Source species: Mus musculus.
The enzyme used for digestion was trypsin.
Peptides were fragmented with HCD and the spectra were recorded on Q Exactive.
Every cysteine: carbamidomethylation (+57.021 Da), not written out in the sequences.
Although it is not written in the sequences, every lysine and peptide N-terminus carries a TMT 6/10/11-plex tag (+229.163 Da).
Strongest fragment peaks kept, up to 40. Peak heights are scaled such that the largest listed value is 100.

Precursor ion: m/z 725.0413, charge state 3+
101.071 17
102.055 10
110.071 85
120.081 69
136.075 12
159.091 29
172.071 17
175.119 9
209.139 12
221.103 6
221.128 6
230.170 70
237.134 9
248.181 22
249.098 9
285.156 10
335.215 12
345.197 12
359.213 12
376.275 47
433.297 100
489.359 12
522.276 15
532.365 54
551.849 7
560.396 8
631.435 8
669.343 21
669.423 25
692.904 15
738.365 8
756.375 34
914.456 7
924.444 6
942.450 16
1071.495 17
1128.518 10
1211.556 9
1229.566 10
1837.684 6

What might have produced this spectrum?
EYFSWEGTFQHVGK [confident]

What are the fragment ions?
101.071 is imm. Q | 102.055 is imm. E | 110.071 is imm. H | 120.081 is imm. F | 136.075 is imm. Y | 159.091 is imm. W | 209.139 is internal-HV-CO | 230.170 is tag ion | 237.134 is internal-HV | 335.215 is y(4)++ | 359.213 is b(1) | 376.275 is y(1) | 433.297 is y(2) | 522.276 is b(2) | 532.365 is y(3) | 669.343 is b(3) | 669.423 is y(4) | 738.365 is b(4)-H2O | 756.375 is b(4) | 914.456 is a(5) | 924.444 is b(5)-H2O | 942.450 is b(5) | 1071.495 is b(6) | 1128.518 is b(7) | 1211.556 is b(8)-H2O | 1229.566 is b(8)

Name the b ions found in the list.
b1, b2, b3, b4, b5, b6, b7 and b8.

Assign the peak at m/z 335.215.
m/z 335.215 corresponds to y(4)++, i.e. the last 4 residues (HVGK), charge 2+.

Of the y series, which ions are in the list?
y1, y2, y3 and y4.